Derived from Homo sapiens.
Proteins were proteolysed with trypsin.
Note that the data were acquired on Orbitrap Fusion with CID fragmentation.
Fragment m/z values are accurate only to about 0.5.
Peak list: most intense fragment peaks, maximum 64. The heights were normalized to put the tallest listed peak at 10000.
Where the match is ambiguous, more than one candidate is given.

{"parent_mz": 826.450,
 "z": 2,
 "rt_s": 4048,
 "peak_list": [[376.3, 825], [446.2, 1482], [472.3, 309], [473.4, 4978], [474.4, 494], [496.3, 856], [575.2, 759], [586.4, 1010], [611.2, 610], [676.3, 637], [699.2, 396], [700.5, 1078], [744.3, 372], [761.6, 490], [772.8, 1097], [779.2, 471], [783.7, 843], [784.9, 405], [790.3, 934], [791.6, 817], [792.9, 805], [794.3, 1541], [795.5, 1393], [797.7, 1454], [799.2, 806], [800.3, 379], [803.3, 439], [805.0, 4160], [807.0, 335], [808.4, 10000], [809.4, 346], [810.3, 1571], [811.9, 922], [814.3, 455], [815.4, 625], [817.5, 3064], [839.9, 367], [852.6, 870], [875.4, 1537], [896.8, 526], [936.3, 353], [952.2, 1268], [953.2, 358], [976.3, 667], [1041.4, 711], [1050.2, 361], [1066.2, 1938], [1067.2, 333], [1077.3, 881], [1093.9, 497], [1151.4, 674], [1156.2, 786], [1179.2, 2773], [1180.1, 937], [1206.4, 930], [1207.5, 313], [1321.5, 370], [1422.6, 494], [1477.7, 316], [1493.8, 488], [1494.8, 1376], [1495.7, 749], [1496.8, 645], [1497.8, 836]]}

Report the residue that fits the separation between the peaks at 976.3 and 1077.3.
They sit 101.0 apart, and that matches threonine (T) (residue mass 101.0).

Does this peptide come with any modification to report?
Yes, it has a TMT 6/10/11-plex tag on the N-terminus and a TMT 6/10/11-plex tag on K10.

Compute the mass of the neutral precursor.
Result 1650.885 Da; calc: (m/z − 1.00728) × 2.

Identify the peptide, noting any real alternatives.
[TMT6plex]-TDETFENLPK[TMT6plex]
Match confidence: secure, 99%

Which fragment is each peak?
376.3  y1+
473.4  y2+
586.4  y3+
700.5  y4+
976.3  y6+
1077.3  y7+
1206.4  y8+
1321.5  y9+
446.2  b2+
575.2  b3+
676.3  b4+
952.2  b6+
1066.2  b7+
1179.2  b8+
805.0  b5-H2O+
1151.4  a8+
817.5  parent-H2O++
474.4  y2+ 13C
953.2  b6+ 13C
1067.2  b7+ 13C
1180.1  b8+ 13C
1207.5  y8+ 13C

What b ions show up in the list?
b2, b3, b4, b6, b7 and b8.

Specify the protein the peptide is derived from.
Ankyrin-2 (ANK2, Q01484), residues 2879 to 2888.

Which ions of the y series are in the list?
y1, y2, y3, y4, y6, y7, y8 and y9.

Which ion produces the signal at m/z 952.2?
Peak at m/z 952.2, assigned b6+: the first 6 residues (TDETFE), charge 1+.